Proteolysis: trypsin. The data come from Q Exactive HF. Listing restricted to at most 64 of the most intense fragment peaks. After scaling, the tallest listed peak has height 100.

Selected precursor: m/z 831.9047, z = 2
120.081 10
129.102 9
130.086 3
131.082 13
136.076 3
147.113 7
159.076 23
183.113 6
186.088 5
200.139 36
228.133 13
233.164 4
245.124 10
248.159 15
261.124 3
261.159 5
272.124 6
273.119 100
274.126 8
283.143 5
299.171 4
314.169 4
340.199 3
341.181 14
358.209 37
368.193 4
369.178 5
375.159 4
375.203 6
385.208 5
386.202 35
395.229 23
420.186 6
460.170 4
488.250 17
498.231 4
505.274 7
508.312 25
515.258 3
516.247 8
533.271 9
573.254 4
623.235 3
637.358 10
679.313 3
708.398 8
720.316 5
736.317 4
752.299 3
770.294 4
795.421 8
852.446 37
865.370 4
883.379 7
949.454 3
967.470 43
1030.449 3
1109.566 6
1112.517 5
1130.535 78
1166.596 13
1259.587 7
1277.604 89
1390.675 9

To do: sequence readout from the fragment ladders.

A neutral mass of 1661.795 Da follows from the precursor at m/z 831.9047 with charge 2+.

y series, read from the C-terminus, starting from water plus a proton (19.018):
y1 147.113: +128.095 = K
y2 248.159: +101.046 = T
y3 395.229: +147.070 = F
y4 508.312: +113.083 = L/I
y5 637.358: +129.046 = E
y6 708.398: +71.040 = A
y7 795.421: +87.023 = S
y8 852.446: +57.025 = G
y9 967.470: +115.024 = D
y10 1130.535: +163.065 = Y
y11 1277.604: +147.069 = F
y12 1390.675: +113.071 = L/I
Last y -> MH+ (whole peptide): 272.13 = a stretch of undetermined residues

Reading from the N-terminal end, the b series starts at a proton (1.007):
b2 159.076: +158.069 = possibly A + S, or G + T
b3 273.119: +114.043 = N
b4 386.202: +113.083 = L/I
b5 533.271: +147.069 = F

Sequence with mass gaps: [gap 158.069]NLFYDGSAELFTK. Leu and Ile weigh the same, so both are written L.

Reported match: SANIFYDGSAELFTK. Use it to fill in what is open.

158.069 = SA (calculated 158.069)
Its calculated mass is 1661.794 Da, and the precursor gives 1661.795.

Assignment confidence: 99%
Labelled peaks: 147.113: y1+; 248.159: y2+; 395.229: y3+; 508.312: y4+; 637.358: y5+; 708.398: y6+; 795.421: y7+; 852.446: y8+; 967.470: y9+; 1130.535: y10+; 1277.604: y11+; 1390.675: y12+; 159.076: b2+; 273.119: b3+; 386.202: b4+; 533.271: b5+; 129.102: y1-H2O+; 130.086: y1-NH3+; 949.454: y9-H2O+; 1112.517: y10-H2O+; 1259.587: y11-H2O+; 368.193: b4-H2O+; 369.178: b4-NH3+; 515.258: b5-H2O+; 516.247: b5-NH3+; 679.313: b6-NH3+; 131.082: a2+; 245.124: a3+; 358.209: a4+; 505.274: a5+; 186.088: internal AN; 200.139: internal NI-CO; 228.133: internal NI; 233.164: internal IF-CO; 261.159: internal IF; 299.171: internal ANI; 314.169: internal AEL; 375.203: internal NIF; 120.081: immonium F; 136.076: immonium Y